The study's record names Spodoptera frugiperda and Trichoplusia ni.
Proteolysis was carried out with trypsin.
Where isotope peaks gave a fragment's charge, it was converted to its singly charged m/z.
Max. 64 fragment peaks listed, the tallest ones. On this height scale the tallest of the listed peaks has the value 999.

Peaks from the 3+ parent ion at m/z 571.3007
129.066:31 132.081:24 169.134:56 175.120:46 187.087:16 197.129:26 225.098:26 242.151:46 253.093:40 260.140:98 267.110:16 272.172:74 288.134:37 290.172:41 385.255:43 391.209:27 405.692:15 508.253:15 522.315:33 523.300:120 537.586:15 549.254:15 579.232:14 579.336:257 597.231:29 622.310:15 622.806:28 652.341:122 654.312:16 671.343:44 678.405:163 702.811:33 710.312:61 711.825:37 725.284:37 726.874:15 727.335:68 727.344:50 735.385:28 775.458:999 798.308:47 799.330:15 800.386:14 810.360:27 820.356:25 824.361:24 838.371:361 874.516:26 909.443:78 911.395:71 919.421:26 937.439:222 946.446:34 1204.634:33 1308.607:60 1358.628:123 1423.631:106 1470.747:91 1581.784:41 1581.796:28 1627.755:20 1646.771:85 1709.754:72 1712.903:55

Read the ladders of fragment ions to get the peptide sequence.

With m/z 571.3007 and charge 3+, the precursor has a neutral mass of 1710.880 Da.

In the y series, reading runs from the C-terminus and begins at water plus a proton (19.018):
y1 175.120: +156.102 = R
y2 272.172: +97.052 = P
y3 385.255: +113.083 = L/I
y4 522.315: +137.060 = H
y5 579.336: +57.021 = G
y6 678.405: +99.069 = V
y7 775.458: +97.053 = P
y(n) 1204.634: +429.176 = residues not identified by this step
y(n) 1470.747: +266.113 = a gap that may be E + H (this step gives no order)
Delta mass, final y ion to intact peptide (MH+): 241.14 = a gap that may be L/I + Q (this step gives no order)

b series from the N-terminal end, starting value H+ (1.007):
b2 242.151: +241.144 = a gap that may be L/I + Q (this step gives no order)
b4 508.253: +266.102 = a gap that may be E + H (this step gives no order)
b6 710.312: +202.059 = a gap that may be A + M, or D + S (this step gives no order)
b7 838.371: +128.059 = Q
b8 937.439: +99.068 = V

Partial sequence: [241.144 Da][266.102 Da][202.059 Da]QVPVGHLPR. Mass does not tell L from I, so L stands for either.

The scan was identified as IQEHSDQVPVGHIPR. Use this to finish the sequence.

241.144 = IQ (calculated 241.143)
266.102 = EH (calculated 266.102)
202.059 = SD (calculated 202.059)
The peptide's calculated mass is 1710.880 Da.

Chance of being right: 99%
Fragment assignments: internal-VP-28 at 169.134; y1 at 175.120; internal-VP at 197.129; internal-HS at 225.098; b2 at 242.151; internal-EH at 267.110; y2 at 272.172; y5(2+) at 290.172; y3 at 385.255; internal-PVGH at 391.209; b4 at 508.253; y4 at 522.315; y5 at 579.336; y6 at 678.405; b6 at 710.312; y13-18(2+) at 726.874; y7 at 775.458; b7-18 at 820.356; b7 at 838.371; a8 at 909.443; b8-18 at 919.421; b8 at 937.439; y11 at 1204.634; y13 at 1470.747; y14-17 at 1581.784